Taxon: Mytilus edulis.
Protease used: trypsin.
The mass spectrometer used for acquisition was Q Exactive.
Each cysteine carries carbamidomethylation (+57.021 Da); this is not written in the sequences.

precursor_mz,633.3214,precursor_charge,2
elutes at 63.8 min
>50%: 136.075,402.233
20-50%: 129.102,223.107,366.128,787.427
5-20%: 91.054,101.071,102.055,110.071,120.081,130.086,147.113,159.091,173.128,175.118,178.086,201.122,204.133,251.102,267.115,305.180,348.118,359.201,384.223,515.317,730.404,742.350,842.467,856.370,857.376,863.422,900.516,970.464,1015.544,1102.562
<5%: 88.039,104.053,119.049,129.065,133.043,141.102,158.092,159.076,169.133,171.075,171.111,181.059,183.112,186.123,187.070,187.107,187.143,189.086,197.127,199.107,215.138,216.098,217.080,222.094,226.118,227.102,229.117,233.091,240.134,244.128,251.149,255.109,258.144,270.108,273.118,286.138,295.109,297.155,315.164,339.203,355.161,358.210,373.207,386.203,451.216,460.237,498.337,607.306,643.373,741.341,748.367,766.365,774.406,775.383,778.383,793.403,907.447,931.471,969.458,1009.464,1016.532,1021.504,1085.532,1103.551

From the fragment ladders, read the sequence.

The precursor is at m/z 633.3214, its charge is 2+, and its neutral mass is 1264.628 Da.

y series | from C-terminus | start H2O + H+ (19.018):
y1 147.113: +128.095 = K
y2 204.133: +57.020 = G
y3 305.180: +101.047 = T
y4 402.233: +97.053 = P
y5 515.317: +113.084 = L/I
y6 643.373: +128.056 = Q
y7 730.404: +87.031 = S
y8 787.427: +57.023 = G
y9 900.516: +113.089 = L/I
y10 1015.544: +115.028 = D
y11 1102.562: +87.018 = S
From the last y ion up to MH+: 163.07 = Y

b ions: N-terminus first, starting mass one proton (1.007):
b2 251.102: +250.095 = tentatively S + Y, order unknown
b3 366.128: +115.026 = D

The matched peptide is YSDLGSQLPTGK, calculated mass 1264.630 Da. Caveat: nothing in these steps tells L from I.

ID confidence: 0.99
Matched peaks: y1 (147.113) | y2 (204.133) | y3 (305.180) | y4 (402.233) | y5 (515.317) | y6 (643.373) | y7 (730.404) | y8 (787.427) | y9 (900.516) | y10 (1015.544) | y11 (1102.562) | b2 (251.102) | b3 (366.128) | y1-18 (129.102) | y1-17 (130.086) | y2-18 (186.123) | y2-17 (187.107) | y4-18 (384.223) | y11-17 (1085.532) | b2-18 (233.091) | b3-18 (348.118) | a2 (223.107) | int. TG (159.076) | int. LG (171.111) | int. PT (199.107) | int. DL-28 (201.122) | int. SQ (216.098) | int. DL (229.117) | int. LGS-18 (240.134) | int. GSQ-18 (255.109) | int. LGS (258.144) | int. GSQ (273.118) | int. DLG (286.138) | int. QLP (339.203) | int. LGSQ (386.203) | D immonium (88.039) | Q immonium (101.071) | Y immonium (136.075)